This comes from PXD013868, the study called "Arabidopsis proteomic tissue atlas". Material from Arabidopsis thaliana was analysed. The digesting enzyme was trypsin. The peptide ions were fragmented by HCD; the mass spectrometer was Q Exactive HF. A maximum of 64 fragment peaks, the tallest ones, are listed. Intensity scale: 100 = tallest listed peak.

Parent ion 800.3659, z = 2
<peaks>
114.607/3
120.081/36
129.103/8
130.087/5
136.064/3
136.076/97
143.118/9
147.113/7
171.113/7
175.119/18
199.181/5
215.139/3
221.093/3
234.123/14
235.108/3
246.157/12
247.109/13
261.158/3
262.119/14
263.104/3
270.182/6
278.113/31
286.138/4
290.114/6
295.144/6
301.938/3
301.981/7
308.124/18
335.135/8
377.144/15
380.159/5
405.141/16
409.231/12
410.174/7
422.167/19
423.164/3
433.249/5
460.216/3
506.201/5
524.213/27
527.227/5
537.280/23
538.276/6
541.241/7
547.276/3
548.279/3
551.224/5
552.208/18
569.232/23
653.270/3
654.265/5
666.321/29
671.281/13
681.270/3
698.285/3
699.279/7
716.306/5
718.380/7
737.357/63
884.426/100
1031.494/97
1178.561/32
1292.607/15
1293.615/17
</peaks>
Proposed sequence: SGYNFFFAEQYAR
Conf.: high, 99%
Other possibilities: n/a
Mods: none
Chemical formula: C76H98N18O21
Matched intensity: 77%
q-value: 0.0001
Precursor neutral mass: 1598.717 Da
Fragment assignments: 120.081 is imm(F), 136.076 is imm(Y), 175.119 is y1, 221.093 is int(GY), 234.123 is int(NF-CO), 235.108 is int(YA), 246.157 is y2, 262.119 is int(NF), 278.113 is int(YN), 290.114 is b3-H2O, 295.144 is int(FF), 308.124 is b3, 335.135 is int(GYN), 405.141 is b4-NH3, 422.167 is b4, 537.280 is y4, 541.241 is a5, 551.224 is b5-H2O, 552.208 is b5-NH3, 569.232 is b5, 666.321 is y5, 699.279 is b6-NH3, 716.306 is b6, 737.357 is y6, 884.426 is y7, 1031.494 is y8, 1178.561 is y9, 1292.607 is y10, 1293.615 is y10 isotope